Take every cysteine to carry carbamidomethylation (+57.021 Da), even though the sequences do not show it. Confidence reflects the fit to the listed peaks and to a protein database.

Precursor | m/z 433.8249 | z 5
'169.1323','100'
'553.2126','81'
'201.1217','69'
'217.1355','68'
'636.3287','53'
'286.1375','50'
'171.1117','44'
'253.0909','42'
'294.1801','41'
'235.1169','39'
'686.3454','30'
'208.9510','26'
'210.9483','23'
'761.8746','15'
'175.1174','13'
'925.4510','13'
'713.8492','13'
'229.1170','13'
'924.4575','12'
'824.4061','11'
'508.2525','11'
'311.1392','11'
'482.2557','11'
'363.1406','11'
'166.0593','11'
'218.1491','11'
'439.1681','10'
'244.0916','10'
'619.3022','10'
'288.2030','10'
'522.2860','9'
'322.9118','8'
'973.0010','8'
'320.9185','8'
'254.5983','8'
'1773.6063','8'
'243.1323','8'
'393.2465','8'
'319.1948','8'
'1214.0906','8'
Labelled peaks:
201.1217,y2-NH3
217.1355,a2
286.1375,internal GLD
686.3454,y6
761.8746,y14^2+
924.4575,y8
508.2525,y14^3+
482.2557,y4
218.1491,y2
319.1948,y3
ID: IMGLDLPHGGHLTHGFYTAK
Confidence in the match: 90%
Other contenders: none
PTMs: none; Formula: C99H149N27O26S; Monoisotopic mass: 2164.0888 Da; Precursor error: -0.3 ppm; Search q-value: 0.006; Residues whose order the peaks leave open: I1-L6, P7-L12, T13-H14, G15-F16, A19-K20

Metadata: Peptides were produced with trypsin as the protease. The measurements used Q Exactive as the mass spectrometer and HCD for fragmentation.